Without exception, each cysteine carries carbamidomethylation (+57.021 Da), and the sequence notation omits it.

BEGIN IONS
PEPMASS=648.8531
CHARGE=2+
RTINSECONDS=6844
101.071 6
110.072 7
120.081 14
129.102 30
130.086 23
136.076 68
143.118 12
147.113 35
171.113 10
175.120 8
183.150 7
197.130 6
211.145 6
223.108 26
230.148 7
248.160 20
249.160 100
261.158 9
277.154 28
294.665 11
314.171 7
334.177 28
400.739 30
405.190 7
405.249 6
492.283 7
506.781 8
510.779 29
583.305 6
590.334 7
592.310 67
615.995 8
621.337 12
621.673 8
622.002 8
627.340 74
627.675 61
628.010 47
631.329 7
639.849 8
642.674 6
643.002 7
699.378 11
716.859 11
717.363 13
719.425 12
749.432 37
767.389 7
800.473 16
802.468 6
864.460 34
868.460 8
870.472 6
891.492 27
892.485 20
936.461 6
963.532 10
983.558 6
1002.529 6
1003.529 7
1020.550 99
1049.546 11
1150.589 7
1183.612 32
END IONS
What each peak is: 147.113 y1 +K; 248.160 y2 +T; 492.283 y4 +ML; 749.432 y6 +TR; 864.460 y7 +D; 963.532 y8 +V; 1020.550 y9 +G; 510.779 y9++; 1183.612 y10 +Y; 592.310 y10++; 277.154 b2 +IY; 334.177 b3 +G; 936.461 b8; 1049.546 b9 +L; 1150.589 b10 +T; 129.102 y1-H2O; 130.086 y1-NH3; 230.148 y2-H2O; 1003.529 y9-NH3; 583.305 y10-H2O++; 249.160 a2; 639.849 precursor-H2O++; 136.076 immonium Y
Proposed peptide: IYGVDTRMLTK (99%)
Chemical formula: C57H97N15O17S
Error: +0.7 ppm
Bond coverage: 9 of 10
Species: Homo sapiens
Measured neutral mass: 1295.692 Da

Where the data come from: organism=Homo sapiens. Precursor fragmentation: HCD.